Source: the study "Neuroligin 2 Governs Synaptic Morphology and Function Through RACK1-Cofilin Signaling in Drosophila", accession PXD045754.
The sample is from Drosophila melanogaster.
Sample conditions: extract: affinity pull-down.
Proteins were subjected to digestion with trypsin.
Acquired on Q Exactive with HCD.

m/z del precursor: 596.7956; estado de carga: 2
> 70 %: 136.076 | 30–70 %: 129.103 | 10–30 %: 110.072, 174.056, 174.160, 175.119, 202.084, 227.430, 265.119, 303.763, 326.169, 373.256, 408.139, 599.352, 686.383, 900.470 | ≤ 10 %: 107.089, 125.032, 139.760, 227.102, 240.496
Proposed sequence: YEDVSPEVVR [99%]
Modifications: none | Precursor mass error: -0.4 ppm | Explained intensity: 56% | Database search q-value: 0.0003 | Source protein: Apolipoprotein lipid transfer particle (Apoltp, Q7KTG2) | Protein positions: 2954-2963 | Neutral mass: 1191.577 Da | Residues the ladder does not order: Y1-D3, P6-E7
Marked peaks: 175.119 = y1; 373.256 = y3; 599.352 = y5; 686.383 = y6; 408.139 = b3; 265.119 = a2; 227.102 = internal PE; 326.169 = internal PEV; 136.076 = Y immonium